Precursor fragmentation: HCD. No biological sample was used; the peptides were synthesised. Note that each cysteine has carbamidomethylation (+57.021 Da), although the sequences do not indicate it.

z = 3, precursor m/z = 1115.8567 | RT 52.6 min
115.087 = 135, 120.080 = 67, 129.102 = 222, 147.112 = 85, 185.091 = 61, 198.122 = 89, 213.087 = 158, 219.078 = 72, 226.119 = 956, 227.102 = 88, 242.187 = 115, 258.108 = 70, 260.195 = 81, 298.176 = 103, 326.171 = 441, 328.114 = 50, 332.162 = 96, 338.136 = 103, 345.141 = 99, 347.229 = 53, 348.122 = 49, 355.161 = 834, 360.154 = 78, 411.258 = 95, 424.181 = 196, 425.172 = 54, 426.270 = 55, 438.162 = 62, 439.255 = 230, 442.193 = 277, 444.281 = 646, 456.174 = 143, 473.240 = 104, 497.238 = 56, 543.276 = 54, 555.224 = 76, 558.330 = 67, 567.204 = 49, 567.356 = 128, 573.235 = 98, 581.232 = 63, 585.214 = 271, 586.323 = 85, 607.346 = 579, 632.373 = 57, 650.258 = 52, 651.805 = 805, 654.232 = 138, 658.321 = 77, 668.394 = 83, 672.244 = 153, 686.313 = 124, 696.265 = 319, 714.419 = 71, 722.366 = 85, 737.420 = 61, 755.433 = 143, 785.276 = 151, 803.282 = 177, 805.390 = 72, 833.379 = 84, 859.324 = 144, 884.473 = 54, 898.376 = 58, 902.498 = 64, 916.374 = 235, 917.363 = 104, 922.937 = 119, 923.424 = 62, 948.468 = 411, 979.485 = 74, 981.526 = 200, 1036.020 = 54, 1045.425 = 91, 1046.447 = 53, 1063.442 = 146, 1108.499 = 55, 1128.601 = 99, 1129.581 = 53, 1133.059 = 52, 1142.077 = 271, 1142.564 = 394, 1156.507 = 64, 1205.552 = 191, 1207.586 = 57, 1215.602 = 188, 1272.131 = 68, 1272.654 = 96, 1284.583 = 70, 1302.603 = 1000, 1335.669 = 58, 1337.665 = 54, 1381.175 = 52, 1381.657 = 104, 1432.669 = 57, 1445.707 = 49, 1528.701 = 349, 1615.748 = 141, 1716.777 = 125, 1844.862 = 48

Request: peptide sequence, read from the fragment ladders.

The precursor is at m/z 1115.8567, its charge is 3+, and its neutral mass is 3344.548 Da.

y ions in order from the C-terminus, measured from water plus a proton (19.018):
y1 147.112: +128.094 = K
y2 260.195: +113.083 = L/I
y3 347.229: +87.034 = S
y4 444.281: +97.052 = P
y5 607.346: +163.065 = Y
y6 722.366: +115.020 = D
y8 948.468: +226.102 = possibly E + P
y9 1108.499: +160.031 = C(+57.02)
y10 1205.552: +97.053 = P
y11 1302.603: +97.051 = P
y13 1528.701: +226.098 = possibly E + P
y14 1615.748: +87.047 = S
y15 1716.777: +101.029 = T
y16 1844.862: +128.085 = K
Gap between the last y ion and the whole peptide (MH+): 1500.69 = a gap (residues unknown)

b-ion series, N-terminus onward, starting at 1.007 (a proton):
b 328.114: +327.107 = a gap (residues unknown)
b 456.174: +128.060 = Q
b 585.214: +129.040 = E
b 672.244: +87.030 = S
b 803.282: +131.038 = M
b 916.374: +113.092 = L/I
b 1063.442: +147.068 = F

Across the two ladders, b 1063.442 to the complement of y 1844.862: 438.26 = a gap (residues unknown)

Putting the steps together: [327.107]QESMLF[438.26]KTS[226.098]PPC[226.102]DYPSLK. This is not a full sequence. L = Leu or Ile.

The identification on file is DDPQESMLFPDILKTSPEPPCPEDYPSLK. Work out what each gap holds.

DDP accounts for the 327.107 gap (calc. 327.107).
PDIL accounts for the 438.26 gap (calc. 438.248).
PE accounts for the 226.098 gap (calc. 226.095).
PE accounts for the 226.102 gap (calc. 226.095).
Total: 3344.547 Da calculated, 3344.548 Da from the precursor.

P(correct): 98%
Peak assignments: {"1302.60": "y11", "226.12": "PQ internal", "355.16": "PQE internal", "651.81": "y11(2+)", "444.28": "y4", "607.35": "y5", "326.17": "PDI internal", "948.47": "y8", "1528.70": "y13", "696.27": "PPCPED internal", "442.19": "PQES internal", "1142.08": "y20(2+)", "585.21": "b5", "916.37": "b8", "439.26": "PDIL internal", "129.10": "y1-H2O", "1205.55": "y10", "1215.60": "y21(2+)", "803.28": "b7", "213.09": "DP internal", "672.24": "b6", "785.28": "b7-H2O", "1063.44": "b9", "456.17": "b4", "1615.75": "y14", "654.23": "b6-H2O", "1716.78": "y15", "686.31": "PQESML internal", "922.94": "y16(2+)", "242.19": "y2-H2O", "473.24": "LFPD internal", "298.18": "PSL internal", "345.14": "QES internal", "573.24": "PQESM internal", "332.16": "SML internal", "1045.43": "b9-H2O", "198.12": "PQ-CO internal", "227.10": "PE internal", "722.37": "y6", "147.11": "y1", "668.39": "PDILKT internal", "260.20": "y2", "360.15": "FPD internal", "979.49": "y17(2+)", "219.08": "SM internal", "258.11": "QE internal", "1284.58": "y11-H2O", "1272.13": "y22(2+)", "120.08": "Imm-F", "438.16": "b4-H2O", "185.09": "SP internal", "898.38": "b8-H2O", "1108.50": "y9", "426.27": "y4-H2O", "1337.67": "y23(2+)", "1036.02": "y18(2+)", "347.23": "y3", "1133.06": "y20-H2O(2+)", "1381.18": "y24(2+)", "328.11": "b3", "567.20": "b5-H2O", "348.12": "ESM internal", "1445.71": "y25(2+)", "1844.86": "y16"}